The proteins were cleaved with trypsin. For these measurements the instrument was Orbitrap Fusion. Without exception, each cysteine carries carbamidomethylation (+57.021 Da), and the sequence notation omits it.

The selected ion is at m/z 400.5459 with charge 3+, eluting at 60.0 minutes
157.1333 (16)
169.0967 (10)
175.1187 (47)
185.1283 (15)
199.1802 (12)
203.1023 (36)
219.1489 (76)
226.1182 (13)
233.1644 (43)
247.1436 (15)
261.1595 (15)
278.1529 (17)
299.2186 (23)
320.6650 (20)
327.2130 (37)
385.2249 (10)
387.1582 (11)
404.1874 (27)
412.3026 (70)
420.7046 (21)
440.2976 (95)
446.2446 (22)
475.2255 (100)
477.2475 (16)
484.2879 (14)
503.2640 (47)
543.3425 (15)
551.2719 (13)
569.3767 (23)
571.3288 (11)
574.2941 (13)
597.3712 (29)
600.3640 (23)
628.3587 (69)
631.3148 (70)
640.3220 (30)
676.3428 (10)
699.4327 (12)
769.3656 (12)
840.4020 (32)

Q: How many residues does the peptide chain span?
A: 11 residues.

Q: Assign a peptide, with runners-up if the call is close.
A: VFLAEHGPAMK
Chance of being right: 99%

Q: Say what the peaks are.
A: a2 at 219.1489, internal-GPA at 226.1182, b2 at 247.1436, y2 at 278.1529, y6^2+ at 320.6650, y8^2+ at 420.7046, y4 at 446.2446, y9^2+ at 477.2475, y5 at 503.2640, y6 at 640.3220, y7 at 769.3656, y8 at 840.4020

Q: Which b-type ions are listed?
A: b2.

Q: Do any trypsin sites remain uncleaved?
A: There are none.

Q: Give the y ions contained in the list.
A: y2, y4, y5, y6, y7, y8 and y9.

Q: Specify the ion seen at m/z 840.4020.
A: m/z 840.4020, ion y8, the last 8 residues (AEHGPAMK), charge 1+.